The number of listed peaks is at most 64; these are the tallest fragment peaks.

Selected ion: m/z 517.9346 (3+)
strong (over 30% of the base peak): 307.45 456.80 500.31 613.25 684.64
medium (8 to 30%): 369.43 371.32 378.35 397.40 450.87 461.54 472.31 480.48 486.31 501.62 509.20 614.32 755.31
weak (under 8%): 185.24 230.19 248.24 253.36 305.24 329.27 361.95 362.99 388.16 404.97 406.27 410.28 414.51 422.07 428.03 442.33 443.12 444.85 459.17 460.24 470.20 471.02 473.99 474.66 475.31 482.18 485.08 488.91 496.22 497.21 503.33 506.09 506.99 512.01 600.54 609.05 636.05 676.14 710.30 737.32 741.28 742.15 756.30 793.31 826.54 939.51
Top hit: [Acetyl]-AAPAQQTTQPGGGK[Acetyl]R, probability 98%
Cleavages seen: 9 of 14 | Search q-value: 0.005 | Protein's organism: Homo sapiens | Precursor neutral mass: 1550.782 Da | Stretches of unproven order: P10-G11, G12-R15
Peak annotations:
185.24	b2
307.45	y6++
371.32	y7++
397.40	b8-H2O++
456.80	y13+++
459.17	y4
461.54	b9-H2O++
472.31	y9++
480.48	y14+++
600.54	y11++
613.25	y6
614.32	y6 13C
636.05	y12++
684.64	y13++
710.30	b7
741.28	y7
939.51	b9

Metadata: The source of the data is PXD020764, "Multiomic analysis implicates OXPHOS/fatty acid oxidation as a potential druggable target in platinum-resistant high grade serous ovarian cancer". Taxonomy: Homo sapiens. Conditions of this sample: material: cells; health: high grade serous ovarian cancer; extract: acetyl-lysine peptide enrichment (acetylome); multiplexed conditions: cell line pairs (platinum-sensitive and resistant), carboplatin 8 h, 24 h or vehicle, plus bridge channel. The protein sample was treated with trypsin for digestion. Note that the data were acquired on Orbitrap Fusion with CID fragmentation. Expect fragment mass errors of up to 0.5 m/z.